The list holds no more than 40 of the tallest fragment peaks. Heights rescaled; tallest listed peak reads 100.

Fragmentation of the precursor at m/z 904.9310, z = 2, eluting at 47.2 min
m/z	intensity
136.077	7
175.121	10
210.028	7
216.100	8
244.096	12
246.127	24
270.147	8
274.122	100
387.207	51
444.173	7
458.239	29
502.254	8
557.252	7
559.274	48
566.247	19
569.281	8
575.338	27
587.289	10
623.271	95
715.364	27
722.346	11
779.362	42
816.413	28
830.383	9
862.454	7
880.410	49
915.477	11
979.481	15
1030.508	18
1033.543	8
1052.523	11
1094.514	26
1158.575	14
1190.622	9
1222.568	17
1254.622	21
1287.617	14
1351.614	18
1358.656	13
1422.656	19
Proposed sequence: SWLAEQDVTGVGPM[Oxidation]M[Oxidation]R
Conf.: confident
Modifications: oxidation on M14 and oxidation on M15
Formula: C76H121N21O26S2
Error: +13.3 ppm
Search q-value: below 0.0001
Precursor neutral mass: 1807.847 Da
Order not shown by the fragments: S1-W2, P13-M15
Assignments:
136.077	7	?
175.121	10	y1
210.028	7	?
216.100	8	QD-CO internal
244.096	12	QD internal
246.127	24	a2
270.147	8	?
274.122	100	b2
387.207	51	b3
444.173	7	?
458.239	29	?
502.254	8	?
557.252	7	?
559.274	48	y5-CH4SO
566.247	19	y4
569.281	8	b5-H2O
575.338	27	?
587.289	10	b5
623.271	95	y5
715.364	27	y7-CH4SO
722.346	11	y6
779.362	42	y7
816.413	28	y8-CH4SO
830.383	9	b7
862.454	7	?
880.410	49	y8
915.477	11	y9-CH4SO
979.481	15	y9
1030.508	18	y10-CH4SO
1033.543	8	?
1052.523	11	?
1094.514	26	y10
1158.575	14	y11-CH4SO
1190.622	9	?
1222.568	17	y11
1254.622	21	?
1287.617	14	y12-CH4SO
1351.614	18	y12
1358.656	13	y13-CH4SO
1422.656	19	y13

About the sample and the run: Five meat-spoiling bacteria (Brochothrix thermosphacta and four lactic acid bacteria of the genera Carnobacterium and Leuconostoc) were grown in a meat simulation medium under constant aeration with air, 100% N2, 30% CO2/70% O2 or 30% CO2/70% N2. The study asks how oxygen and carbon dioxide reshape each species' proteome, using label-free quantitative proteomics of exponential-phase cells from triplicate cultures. The peptides result from digestion with trypsin. Which instrument and fragmentation? Q Exactive HF-X and HCD.